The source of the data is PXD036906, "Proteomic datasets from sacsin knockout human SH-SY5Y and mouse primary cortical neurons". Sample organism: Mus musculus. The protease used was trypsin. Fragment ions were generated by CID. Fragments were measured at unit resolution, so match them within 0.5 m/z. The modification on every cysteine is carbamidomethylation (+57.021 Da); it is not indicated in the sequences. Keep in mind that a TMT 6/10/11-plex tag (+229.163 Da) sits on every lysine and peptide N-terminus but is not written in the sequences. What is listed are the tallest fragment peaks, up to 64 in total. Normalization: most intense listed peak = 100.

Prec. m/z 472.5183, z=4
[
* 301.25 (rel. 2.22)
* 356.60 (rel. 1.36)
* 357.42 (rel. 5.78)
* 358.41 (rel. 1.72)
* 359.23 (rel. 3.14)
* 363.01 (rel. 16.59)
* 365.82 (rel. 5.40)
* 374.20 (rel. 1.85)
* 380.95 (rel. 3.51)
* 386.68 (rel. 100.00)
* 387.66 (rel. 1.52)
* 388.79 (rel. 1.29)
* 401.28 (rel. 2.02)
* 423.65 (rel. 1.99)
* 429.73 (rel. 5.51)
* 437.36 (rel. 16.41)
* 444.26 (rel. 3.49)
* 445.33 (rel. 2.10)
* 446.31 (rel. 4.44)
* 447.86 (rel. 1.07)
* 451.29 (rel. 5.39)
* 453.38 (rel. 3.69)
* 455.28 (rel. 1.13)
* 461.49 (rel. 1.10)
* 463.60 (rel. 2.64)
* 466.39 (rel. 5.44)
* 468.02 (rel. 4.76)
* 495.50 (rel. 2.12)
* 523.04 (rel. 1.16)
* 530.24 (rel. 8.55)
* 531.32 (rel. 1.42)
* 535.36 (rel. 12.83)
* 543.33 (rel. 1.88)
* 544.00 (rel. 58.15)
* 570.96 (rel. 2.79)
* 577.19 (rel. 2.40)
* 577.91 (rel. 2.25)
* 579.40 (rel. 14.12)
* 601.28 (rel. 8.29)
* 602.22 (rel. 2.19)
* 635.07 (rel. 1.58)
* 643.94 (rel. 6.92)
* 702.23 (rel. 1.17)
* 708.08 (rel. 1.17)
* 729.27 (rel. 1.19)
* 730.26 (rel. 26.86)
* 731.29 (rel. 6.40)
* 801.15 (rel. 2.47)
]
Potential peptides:
  GSVGAEAPGRPPGPRPR 0.99
Chemical formula: C78[13C]4H136N27[15N]O23
Theoretical neutral mass: 1886.0438 Da
Precursor error: +0.2 ppm
Matched intensity: 68%
Protein: MKIAA1232 protein (Dlg3, Q80TH1)
Protein positions: 54-70
Protein's organism: Mus musculus
Order taken from the database: G1-G4, G9-R17
Annotated peaks:
363.01 y10^3
386.68 y11^3
495.50 y9^2
530.24 b4
531.32 b4 13C
544.00 y10^2
579.40 y11^2
601.28 b5
602.22 b5 13C
643.94 y12^2
730.26 b6
731.29 b6 13C